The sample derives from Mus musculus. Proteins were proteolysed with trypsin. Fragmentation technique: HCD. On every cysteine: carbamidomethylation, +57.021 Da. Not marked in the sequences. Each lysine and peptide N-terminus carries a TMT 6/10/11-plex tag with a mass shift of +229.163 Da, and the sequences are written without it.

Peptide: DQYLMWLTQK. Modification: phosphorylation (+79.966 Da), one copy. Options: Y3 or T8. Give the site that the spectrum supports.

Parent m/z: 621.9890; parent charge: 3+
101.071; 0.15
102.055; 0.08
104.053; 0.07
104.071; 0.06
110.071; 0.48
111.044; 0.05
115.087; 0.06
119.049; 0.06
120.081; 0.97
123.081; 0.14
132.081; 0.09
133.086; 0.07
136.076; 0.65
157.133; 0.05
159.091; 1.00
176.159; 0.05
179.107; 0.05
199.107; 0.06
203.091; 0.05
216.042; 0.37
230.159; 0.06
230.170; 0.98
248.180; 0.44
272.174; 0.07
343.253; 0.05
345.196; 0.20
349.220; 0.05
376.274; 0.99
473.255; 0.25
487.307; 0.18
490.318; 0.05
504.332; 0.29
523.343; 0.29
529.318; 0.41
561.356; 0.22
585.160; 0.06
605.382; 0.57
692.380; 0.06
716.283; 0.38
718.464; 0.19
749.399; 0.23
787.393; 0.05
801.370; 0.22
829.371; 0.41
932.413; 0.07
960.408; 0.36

Site assignment: Y3 (DQY[Phospho]LMWLTQK). A fit to y3 at 605.382, b3 at 716.283 and b4 at 829.371 is obtained with Y3 and not with T8.

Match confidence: 0.99
Fragment matches: 101.071 = imm Q, 104.053 = imm M, 136.076 = imm Y, 159.091 = imm W, 216.042 = imm Y(ph), 230.170 = intact tag, 345.196 = b1, 376.274 = y1, 473.255 = b2, 487.307 = y2-NH3, 504.332 = y2, 605.382 = y3, 716.283 = b3, 718.464 = y4, 801.370 = a4, 829.371 = b4, 932.413 = a5, 960.408 = b5